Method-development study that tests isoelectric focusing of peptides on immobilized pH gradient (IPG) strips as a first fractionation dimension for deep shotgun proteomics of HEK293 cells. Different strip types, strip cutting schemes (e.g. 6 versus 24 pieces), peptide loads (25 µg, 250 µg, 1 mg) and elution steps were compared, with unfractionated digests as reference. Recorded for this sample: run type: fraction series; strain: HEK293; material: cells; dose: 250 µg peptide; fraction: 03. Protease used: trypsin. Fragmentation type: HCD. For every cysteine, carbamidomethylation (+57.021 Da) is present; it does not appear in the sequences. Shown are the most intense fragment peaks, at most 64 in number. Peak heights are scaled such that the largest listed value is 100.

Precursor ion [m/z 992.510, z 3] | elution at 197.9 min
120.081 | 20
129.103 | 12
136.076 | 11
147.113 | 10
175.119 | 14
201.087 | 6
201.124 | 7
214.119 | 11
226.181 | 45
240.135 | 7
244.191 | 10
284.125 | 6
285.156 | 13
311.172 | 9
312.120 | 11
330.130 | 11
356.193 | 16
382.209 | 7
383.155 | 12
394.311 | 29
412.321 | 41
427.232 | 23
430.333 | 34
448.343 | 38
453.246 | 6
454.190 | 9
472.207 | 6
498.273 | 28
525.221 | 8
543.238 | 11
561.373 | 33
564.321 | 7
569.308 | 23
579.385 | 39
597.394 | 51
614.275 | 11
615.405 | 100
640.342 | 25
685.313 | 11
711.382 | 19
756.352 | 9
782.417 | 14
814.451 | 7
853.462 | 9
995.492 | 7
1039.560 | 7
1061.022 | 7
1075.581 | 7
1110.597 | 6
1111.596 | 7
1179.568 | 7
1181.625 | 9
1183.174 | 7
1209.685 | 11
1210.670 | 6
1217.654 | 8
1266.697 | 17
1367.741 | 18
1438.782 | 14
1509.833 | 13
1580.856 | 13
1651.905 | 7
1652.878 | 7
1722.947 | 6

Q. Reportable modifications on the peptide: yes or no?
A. None to report.

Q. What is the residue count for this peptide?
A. The peptide has 33 residues.

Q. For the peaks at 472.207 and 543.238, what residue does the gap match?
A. Between the peaks lies a gap of 71.031, matching alanine (A), for which the residue mass is 71.037.

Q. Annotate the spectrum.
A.
m/z 175.119: y1 +R
m/z 564.321: y4 +LFE
m/z 814.451: y6 +HL
m/z 1209.685: y10
m/z 1266.697: y11 +G
m/z 1367.741: y12 +T
m/z 1438.782: y13 +A
m/z 1509.833: y14 +A
m/z 1580.856: y15 +A
m/z 1651.905: y16 +A
m/z 1722.947: y17 +A
m/z 1039.560: y22 2+
m/z 1110.597: y24 2+ +AA
m/z 1181.625: y26 2+ +AA
m/z 330.130: b3 +EEA
m/z 472.207: b5 +AA
m/z 543.238: b6 +A
m/z 614.275: b7 +A
m/z 685.313: b8 +A
m/z 756.352: b9 +A
m/z 711.382: y13-NH3 2+
m/z 782.417: y15-NH3 2+
m/z 853.462: y17-NH3 2+
m/z 312.120: b3-H2O
m/z 383.155: b4-H2O
m/z 454.190: b5-H2O
m/z 525.221: b6-H2O
m/z 214.119: int AAA
m/z 285.156: int AAAA
m/z 120.081: immonium F

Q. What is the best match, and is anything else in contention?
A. EEAAAAAAAAAAAAAAAAAAATGPQGLHLLFER - 0.90

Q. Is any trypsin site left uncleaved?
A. It has none.

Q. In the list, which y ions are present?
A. y1, y4, y6, y10, y11, y12, y13, y14, y15, y16, y17, y22, y24 and y26.

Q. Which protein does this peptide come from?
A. Probable fibrosin-1 (FBRS, Q9HAH7), residues 309 to 341.

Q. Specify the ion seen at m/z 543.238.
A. m/z 543.238: b6, the first 6 residues (EEAAAA), charge 1+.